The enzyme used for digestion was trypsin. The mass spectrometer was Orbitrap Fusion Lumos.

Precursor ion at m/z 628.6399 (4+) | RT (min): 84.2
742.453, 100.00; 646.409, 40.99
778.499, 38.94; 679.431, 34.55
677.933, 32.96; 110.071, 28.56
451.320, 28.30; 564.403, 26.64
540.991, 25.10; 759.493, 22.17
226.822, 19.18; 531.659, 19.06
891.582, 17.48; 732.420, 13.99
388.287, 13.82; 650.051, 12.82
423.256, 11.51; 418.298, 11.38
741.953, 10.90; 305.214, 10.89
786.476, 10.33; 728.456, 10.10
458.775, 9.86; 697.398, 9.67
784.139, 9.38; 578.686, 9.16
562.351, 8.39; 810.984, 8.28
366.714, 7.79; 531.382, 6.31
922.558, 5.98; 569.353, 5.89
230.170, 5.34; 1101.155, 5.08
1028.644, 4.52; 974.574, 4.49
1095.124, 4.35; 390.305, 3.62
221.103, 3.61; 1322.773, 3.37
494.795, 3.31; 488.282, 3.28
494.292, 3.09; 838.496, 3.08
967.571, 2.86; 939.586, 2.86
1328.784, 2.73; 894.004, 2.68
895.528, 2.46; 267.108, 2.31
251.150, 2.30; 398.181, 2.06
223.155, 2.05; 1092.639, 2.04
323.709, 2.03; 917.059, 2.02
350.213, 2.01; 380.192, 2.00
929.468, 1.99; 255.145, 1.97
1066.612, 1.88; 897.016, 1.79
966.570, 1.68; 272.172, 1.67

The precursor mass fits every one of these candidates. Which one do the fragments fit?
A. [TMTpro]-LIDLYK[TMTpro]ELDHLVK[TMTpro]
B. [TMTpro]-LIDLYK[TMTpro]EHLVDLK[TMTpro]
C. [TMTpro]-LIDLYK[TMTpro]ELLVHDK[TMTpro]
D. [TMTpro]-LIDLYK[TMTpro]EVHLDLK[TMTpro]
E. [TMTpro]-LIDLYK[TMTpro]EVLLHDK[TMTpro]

[TMTpro]-LIDLYK[TMTpro]EHLVDLK[TMTpro] (B). Matches (b and y ions) = 9 for A, 19 for B, 9 for C, 14 for D and 9 for E.

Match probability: 99%
What each peak is:
- 451.320: y1
- 564.403: y2
- 679.431: y3
- 778.499: y4
- 891.582: y5
- 1028.644: y6
- 418.298: b1
- 531.382: b2
- 646.409: b3
- 759.493: b4
- 922.558: b5
- 677.933: b6^2
- 742.453: b7^2
- 810.984: b8^2
- 540.991: b8^3
- 578.686: b9^3
- 917.059: b10^2
- 974.574: b11^2
- 650.051: b11^3
- 390.305: a1
- 223.155: internal HL-CO
- 251.150: internal HL
- 267.108: internal EH
- 380.192: internal EHL
- 562.351: internal K[TMTpro]E
- 838.496: internal LYK[TMTpro]E
- 110.071: Imm-H
- 305.214: whole tag